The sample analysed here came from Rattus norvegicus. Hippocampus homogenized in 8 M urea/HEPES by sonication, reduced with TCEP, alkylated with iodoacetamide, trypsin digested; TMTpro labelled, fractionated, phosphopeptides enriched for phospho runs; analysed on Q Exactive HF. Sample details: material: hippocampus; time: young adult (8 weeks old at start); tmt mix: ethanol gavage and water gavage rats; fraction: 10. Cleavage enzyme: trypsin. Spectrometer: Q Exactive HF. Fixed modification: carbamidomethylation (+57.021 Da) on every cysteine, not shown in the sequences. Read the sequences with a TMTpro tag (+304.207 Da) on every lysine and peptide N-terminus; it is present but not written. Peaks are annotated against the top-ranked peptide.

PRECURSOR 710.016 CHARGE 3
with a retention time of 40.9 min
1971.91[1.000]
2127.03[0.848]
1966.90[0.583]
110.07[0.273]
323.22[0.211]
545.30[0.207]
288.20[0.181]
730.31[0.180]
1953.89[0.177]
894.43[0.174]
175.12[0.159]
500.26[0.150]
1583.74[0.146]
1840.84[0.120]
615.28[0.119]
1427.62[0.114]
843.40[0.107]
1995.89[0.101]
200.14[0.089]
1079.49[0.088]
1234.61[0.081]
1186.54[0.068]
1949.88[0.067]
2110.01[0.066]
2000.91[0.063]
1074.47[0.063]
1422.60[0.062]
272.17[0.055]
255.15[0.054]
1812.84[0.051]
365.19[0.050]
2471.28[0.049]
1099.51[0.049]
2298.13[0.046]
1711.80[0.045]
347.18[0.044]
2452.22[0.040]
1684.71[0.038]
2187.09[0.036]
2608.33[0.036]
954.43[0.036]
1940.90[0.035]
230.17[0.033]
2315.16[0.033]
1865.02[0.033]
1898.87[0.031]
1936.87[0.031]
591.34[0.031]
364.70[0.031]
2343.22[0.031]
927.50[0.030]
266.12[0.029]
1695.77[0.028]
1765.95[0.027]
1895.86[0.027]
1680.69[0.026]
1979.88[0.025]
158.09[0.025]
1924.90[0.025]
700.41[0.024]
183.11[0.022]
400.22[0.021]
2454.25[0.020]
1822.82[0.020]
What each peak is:
110.07: imm. H
545.30: y4
288.20: y2
894.43: y7
175.12: y1
1583.74: b12
1840.84: b14
1234.61: b9
1812.84: a14
1711.80: b13
591.34: b3
364.70: b4++
927.50: b6
1695.77: y15
158.09: y1-NH3
400.22: b5++
1822.82: b14-H2O
Call: QASHAQLGDAYDQEIR with a sodium ion in place of a proton (+21.982 Da); the site is not settled
Match confidence: fairly confident
Species: Rattus norvegicus
Measured neutral mass: 2127.026 Da